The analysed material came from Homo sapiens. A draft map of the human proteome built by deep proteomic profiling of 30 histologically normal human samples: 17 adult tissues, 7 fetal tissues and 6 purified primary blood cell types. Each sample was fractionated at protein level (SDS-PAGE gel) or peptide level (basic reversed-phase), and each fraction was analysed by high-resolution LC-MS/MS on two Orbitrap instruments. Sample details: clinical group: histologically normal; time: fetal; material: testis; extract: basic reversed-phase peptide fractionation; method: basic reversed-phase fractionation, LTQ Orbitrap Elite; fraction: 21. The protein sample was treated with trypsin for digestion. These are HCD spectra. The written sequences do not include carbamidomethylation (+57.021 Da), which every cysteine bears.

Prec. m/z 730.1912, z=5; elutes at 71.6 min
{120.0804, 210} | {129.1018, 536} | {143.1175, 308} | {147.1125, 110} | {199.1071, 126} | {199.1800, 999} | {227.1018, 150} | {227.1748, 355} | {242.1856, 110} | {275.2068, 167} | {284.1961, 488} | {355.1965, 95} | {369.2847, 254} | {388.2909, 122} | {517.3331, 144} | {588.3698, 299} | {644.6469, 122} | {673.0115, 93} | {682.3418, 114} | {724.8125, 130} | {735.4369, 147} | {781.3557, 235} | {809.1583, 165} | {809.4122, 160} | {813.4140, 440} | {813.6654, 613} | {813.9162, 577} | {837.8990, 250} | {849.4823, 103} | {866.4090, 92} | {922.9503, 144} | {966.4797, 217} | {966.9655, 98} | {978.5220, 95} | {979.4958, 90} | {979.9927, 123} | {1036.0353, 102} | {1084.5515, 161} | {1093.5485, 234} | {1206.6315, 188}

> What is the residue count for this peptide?
Residue count: 31.

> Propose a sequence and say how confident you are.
{"LIGIPEKESYENRAEDIIKEIIDENFAELKK": "99%"}

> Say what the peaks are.
y1 147.1125
y2 275.2068
y3 388.2909
y4 517.3331
y5 588.3698
y6 735.4369
y7 849.4823
y8 978.5220
y9 1093.5485
y10 1206.6315
b2 227.1748
b3 284.1961
b16^2 922.9503
b17^2 979.4958
b18^2 1036.0353
y1-H2O 129.1018
a2 199.1800
int PE-CO 199.1071
int PE 227.1018
int IK 242.1856
int PEK 355.1965
imm(F) 120.0804
b17^2+i 979.9927

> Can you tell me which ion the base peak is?
You are looking at a2 at m/z 199.1800, which corresponds to the first 2 residues (LI), charge 1+, minus CO.

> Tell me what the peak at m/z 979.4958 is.
m/z 979.4958: b17^2, the first 17 residues (LIGIPEKESYENRAEDI), charge 2+.

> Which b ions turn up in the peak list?
b2, b3, b16, b17 and b18.

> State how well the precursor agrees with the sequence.
The theoretical m/z is 730.1901, which gives an error of +1.5 ppm.